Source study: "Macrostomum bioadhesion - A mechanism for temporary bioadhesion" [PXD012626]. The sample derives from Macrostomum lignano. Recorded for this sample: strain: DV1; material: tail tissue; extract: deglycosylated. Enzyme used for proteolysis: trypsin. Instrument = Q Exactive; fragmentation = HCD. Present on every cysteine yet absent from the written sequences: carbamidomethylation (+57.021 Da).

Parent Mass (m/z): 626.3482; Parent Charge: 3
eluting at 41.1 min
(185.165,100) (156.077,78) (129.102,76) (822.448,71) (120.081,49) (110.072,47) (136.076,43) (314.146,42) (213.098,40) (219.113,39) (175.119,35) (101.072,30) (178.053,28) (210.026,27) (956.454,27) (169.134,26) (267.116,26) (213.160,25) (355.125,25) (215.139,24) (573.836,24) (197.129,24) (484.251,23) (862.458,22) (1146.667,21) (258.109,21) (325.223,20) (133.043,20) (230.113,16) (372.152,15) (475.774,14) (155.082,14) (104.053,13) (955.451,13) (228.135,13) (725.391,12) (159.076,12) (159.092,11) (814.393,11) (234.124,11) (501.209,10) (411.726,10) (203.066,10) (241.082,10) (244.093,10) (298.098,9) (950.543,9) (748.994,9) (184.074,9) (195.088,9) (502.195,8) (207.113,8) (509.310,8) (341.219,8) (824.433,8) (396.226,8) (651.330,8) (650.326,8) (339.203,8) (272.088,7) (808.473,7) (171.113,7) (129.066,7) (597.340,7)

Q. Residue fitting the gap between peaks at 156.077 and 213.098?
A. Spacing 57.021 -> glycine (G), residue mass 57.021.

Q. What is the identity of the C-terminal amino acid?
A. Histidine, H.

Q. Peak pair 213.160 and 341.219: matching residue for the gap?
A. With a residue mass of 128.059, glutamine (Q) matches the gap of 128.059.

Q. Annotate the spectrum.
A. [(156.08, "y(1)"), (213.10, "y(2)"), (314.15, "y(3)"), (484.25, "y(5)"), (597.34, "y(6)"), (725.39, "y(8)"), (822.45, "y(9)"), (411.73, "y(9)²⁺"), (950.54, "y(10)"), (475.77, "y(10)²⁺"), (1146.67, "y(12)"), (573.84, "y(12)²⁺"), (213.16, "b(2)"), (341.22, "b(3)"), (195.09, "y(2)-H2O"), (824.43, "y(16)-NH3²⁺"), (185.17, "a(2)"), (129.07, "internal-GA"), (155.08, "internal-PG"), (159.08, "internal-TG"), (169.13, "internal-PV-CO"), (171.11, "internal-IG"), (197.13, "internal-PV"), (215.14, "internal-IT"), (228.14, "internal-VQ"), (230.11, "internal-QE-CO"), (244.09, "internal-EN"), (258.11, "internal-QE"), (325.22, "internal-PVK"), (339.20, "internal-PGAI"), (372.15, "internal-QEN"), (396.23, "internal-PGAIG"), (509.31, "internal-PGAIGI"), (101.07, "Imm-Q"), (110.07, "Imm-H"), (120.08, "Imm-F")]

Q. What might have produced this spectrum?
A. LVQENFPVKPGAIGITGH - secure, 99%

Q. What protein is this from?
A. S-formylglutathione hydrolase (A0A1I8IH75), residues 1468 to 1485; it is shared, with other genes numbering 3.